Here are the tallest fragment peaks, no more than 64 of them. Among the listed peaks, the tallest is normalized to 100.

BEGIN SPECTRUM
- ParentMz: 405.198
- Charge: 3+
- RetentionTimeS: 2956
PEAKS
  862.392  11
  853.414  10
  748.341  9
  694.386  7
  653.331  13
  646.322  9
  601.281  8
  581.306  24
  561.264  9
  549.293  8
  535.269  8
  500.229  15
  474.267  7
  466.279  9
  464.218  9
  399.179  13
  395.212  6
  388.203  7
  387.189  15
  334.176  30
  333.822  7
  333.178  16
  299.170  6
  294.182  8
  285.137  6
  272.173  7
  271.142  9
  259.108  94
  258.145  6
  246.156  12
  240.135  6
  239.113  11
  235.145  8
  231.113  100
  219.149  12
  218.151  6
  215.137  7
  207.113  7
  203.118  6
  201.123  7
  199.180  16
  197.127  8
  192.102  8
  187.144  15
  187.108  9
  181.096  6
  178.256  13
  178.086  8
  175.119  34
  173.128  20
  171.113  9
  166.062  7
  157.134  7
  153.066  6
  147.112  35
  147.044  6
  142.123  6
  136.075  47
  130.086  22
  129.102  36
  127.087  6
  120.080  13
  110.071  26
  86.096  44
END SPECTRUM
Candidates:
1. ITHNFHMGEK (confidence 0.99)
Mods: none; Chemical formula: C53H80N16O15S; Cleavages seen: 7 of 9
Identified fragments: 86.10 -> imm. L/I | 110.07 -> imm. H | 120.08 -> imm. F | 129.10 -> y1-H2O | 130.09 -> y1-NH3 | 147.11 -> y1 | 187.14 -> a2 | 197.13 -> b2-H2O | 215.14 -> b2 | 258.15 -> y2-H2O | 333.18 -> y3 | 333.82 -> y8 3+ | 399.18 -> int. HNF | 464.22 -> y4 | 500.23 -> y8 2+ | 601.28 -> y5 | 748.34 -> y6 | 862.39 -> y7

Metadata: The sample: organism: Saccharomyces cerevisiae. enzyme=trypsin. Fragmentation was done with HCD.